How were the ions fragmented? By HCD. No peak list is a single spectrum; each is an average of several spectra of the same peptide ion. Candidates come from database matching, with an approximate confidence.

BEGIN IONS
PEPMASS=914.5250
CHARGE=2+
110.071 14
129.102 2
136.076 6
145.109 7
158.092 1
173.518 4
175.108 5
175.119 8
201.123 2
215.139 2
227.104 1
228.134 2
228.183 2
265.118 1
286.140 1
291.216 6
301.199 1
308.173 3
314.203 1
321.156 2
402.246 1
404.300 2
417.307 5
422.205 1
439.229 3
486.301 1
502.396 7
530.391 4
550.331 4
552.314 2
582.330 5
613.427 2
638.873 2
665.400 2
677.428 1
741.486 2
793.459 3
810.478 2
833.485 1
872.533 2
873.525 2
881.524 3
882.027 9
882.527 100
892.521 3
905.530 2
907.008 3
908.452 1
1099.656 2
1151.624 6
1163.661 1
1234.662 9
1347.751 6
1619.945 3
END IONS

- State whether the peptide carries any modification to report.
  Yes, specifically an iTRAQ 4-plex tag on the N-terminus, an iTRAQ 4-plex tag on K1 and oxidation on M3.

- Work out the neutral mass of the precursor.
  1827.035 Da, i.e. (m/z − 1.00728) × 2.

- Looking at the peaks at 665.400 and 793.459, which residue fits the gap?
  Peak-to-peak difference 128.059; matches glutamine (Q), residue mass 128.059.

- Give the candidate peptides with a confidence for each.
  (+144.10)-K(+144.10)IM(+15.99)GAMVQIITYR
Confidence: confident, 98%
Next best: none

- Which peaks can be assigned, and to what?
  {"175.119": "y1", "439.229": "y3", "552.314": "y4", "665.400": "y5", "793.459": "y6", "892.521": "y7", "1151.624": "y10", "417.307": "b1", "530.391": "b2", "677.428": "b3", "1163.661": "b8", "582.330": "b8(2+)", "638.873": "b9(2+)", "158.092": "y1-NH3", "321.156": "y2-NH3", "422.205": "y3-NH3", "1234.662": "y11-CH4SO", "1347.751": "y12-CH4SO", "613.427": "b3-CH4SO", "741.486": "b5-CH4SO", "872.533": "b6-CH4SO", "1099.656": "b8-CH4SO", "502.396": "a2", "882.527": "precursor-CH4SO(2+)", "136.076": "imm. Y", "145.109": "cleaved tag"}

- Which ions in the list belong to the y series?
  y1, y3, y4, y5, y6, y7 and y10.

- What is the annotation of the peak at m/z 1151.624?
  The annotation at m/z 1151.624 is y10, which stands for the last 10 residues (GAMVQIITYR), charge 1+.